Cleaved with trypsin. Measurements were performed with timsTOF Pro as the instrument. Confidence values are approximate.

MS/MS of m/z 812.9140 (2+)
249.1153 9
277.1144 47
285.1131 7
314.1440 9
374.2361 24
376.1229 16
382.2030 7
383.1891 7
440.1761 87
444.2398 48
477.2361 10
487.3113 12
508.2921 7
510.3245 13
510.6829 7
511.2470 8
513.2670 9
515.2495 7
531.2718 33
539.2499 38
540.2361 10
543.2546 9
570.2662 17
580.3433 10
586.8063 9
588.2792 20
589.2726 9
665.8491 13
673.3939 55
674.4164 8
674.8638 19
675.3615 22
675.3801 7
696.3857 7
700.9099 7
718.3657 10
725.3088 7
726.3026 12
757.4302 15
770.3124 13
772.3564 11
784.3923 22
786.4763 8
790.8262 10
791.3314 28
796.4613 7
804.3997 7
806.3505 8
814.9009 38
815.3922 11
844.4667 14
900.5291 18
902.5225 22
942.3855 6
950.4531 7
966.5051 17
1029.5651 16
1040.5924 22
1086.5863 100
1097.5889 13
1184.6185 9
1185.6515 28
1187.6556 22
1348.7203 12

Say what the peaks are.
1086.5863 [y10]; 440.1761 [b3]; 673.3939 [y6]; 277.1144 [b2]; 539.2499 [b4]; 1185.6515 [y11]; 374.2361 [y4]; 675.3615 [y12++ iso1]; 674.8638 [y12++]; 900.5291 [y8]; 1029.5651 [y9]; 665.8491 [y12-H2O++]; 487.3113 [y5]; 1348.7203 [y12]; 543.2546 [int(ENIW)]; 786.4763 [y7]; 725.3088 [b6]; 804.3997 [precursor-NH3++]

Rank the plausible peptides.
FEYVGENIWLGGIK - 99%

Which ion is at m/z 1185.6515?
The m/z 1185.6515 peak is y11, meaning the last 11 residues (VGENIWLGGIK), charge 1+.

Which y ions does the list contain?
y4, y5, y6, y7, y8, y9, y10, y11 and y12.